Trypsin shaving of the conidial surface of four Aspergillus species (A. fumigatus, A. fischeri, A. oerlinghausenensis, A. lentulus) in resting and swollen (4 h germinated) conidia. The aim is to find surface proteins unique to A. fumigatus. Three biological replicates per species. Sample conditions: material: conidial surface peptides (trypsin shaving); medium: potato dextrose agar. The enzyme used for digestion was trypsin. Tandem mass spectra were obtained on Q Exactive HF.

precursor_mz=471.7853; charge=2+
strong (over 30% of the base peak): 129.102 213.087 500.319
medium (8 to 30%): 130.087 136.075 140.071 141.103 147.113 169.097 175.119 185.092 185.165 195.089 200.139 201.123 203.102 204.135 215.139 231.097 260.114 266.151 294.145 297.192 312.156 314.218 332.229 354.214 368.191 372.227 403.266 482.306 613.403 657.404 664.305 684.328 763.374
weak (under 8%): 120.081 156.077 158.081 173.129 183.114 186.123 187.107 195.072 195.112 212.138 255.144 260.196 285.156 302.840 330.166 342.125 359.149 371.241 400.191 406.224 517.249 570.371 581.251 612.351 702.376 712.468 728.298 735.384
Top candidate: ETVIPAKGK [very strong]
Elemental formula: C42H75N11O13; Calculated monoisotopic mass: 941.5546 Da; Intensity explained: 55%; Bonds covered: 7 of 8; Precursor neutral mass: 941.556 Da
Peak assignments: [(129.102, "y1-H2O"), (130.087, "y1-NH3"), (147.113, "y1"), (186.123, "y2-H2O"), (187.107, "y2-NH3"), (203.102, "a2"), (204.135, "y2"), (213.087, "b2-H2O"), (231.097, "b2"), (297.192, "internal PAK"), (312.156, "b3-H2O"), (314.218, "y3-H2O"), (330.166, "b3"), (332.229, "y3"), (354.214, "internal PAKG"), (403.266, "y4"), (500.319, "y5"), (613.403, "y6"), (712.468, "y7")]